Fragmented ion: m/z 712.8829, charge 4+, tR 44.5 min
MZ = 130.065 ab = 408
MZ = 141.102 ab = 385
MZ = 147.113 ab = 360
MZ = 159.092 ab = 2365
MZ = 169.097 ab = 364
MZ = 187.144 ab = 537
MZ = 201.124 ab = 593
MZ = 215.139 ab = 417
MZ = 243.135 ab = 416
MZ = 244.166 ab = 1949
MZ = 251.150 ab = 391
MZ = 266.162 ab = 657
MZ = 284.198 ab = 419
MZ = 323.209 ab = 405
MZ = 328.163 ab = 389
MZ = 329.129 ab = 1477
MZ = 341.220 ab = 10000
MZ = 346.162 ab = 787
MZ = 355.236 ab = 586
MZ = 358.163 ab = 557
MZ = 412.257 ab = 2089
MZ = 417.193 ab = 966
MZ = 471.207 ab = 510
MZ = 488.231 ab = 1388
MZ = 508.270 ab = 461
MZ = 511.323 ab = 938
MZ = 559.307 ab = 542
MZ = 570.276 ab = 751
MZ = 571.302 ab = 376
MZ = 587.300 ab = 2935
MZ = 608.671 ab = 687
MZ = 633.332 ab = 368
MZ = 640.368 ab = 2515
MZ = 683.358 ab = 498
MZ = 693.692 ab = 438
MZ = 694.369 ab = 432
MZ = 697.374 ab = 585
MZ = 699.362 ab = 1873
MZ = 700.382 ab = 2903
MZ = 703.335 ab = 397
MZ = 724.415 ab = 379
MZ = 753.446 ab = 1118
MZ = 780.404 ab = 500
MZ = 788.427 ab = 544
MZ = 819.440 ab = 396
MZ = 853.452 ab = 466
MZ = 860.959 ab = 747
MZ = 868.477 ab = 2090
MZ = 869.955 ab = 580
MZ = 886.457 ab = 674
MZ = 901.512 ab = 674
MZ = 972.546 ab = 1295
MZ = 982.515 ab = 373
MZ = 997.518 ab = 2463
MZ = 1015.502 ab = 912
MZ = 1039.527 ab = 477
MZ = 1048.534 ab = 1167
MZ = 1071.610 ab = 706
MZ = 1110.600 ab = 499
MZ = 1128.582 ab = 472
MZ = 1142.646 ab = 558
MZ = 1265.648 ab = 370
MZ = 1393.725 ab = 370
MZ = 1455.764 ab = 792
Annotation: 141.10 = internal AP-CO; 147.11 = y1; 159.09 = imm(W); 169.10 = internal AP; 187.14 = internal TI-CO; 215.14 = internal TI; 243.14 = internal EL; 244.17 = y2; 251.15 = internal LH; 266.16 = internal HK; 284.20 = internal AVL; 323.21 = y3-H2O; 329.13 = b2-NH3; 341.22 = y3; 355.24 = internal AAVL; 358.16 = internal IED; 412.26 = y4; 417.19 = b3; 471.21 = b4-NH3; 488.23 = b4; 511.32 = y5; 570.28 = b5-NH3; 587.30 = b5; 633.33 = b10²⁺; 640.37 = y6; 683.36 = b6-NH3; 697.37 = b11²⁺; 699.36 = b17³⁺; 700.38 = b6; 703.34 = internal PFTIED; 753.45 = y7; 819.44 = b13²⁺; 860.96 = y15²⁺; 868.48 = y8; 869.96 = b14²⁺; 886.46 = b7; 982.52 = b16-NH3²⁺; 997.52 = y9; 1015.50 = b8; 1039.53 = b17-H2O²⁺; 1048.53 = b17²⁺; 1110.60 = y10; 1128.58 = b9; 1265.65 = b10; 1393.73 = b11; 1455.76 = y13
Possible sequences: {"C[Carbamidomethyl]K[Carbamidomethyl]AAVLWELHKPFTIEDIEVAPPK": 0.65, "[Carbamidomethyl]-C[Carbamidomethyl]KAAVLWELHKPFTIEDIEVAPPK": 0.10}
Same sequence; the site is what is uncertain.
Precursor neutral mass: 2847.502 Da

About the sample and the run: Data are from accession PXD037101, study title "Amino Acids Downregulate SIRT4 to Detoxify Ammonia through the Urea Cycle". Derived from Mus musculus. Sample details: material: liver; extract: carbamyl-lysine peptide immunoenrichment. Cleavage enzyme: trypsin. MS/MS on Orbitrap Fusion Lumos, fragmentation by HCD.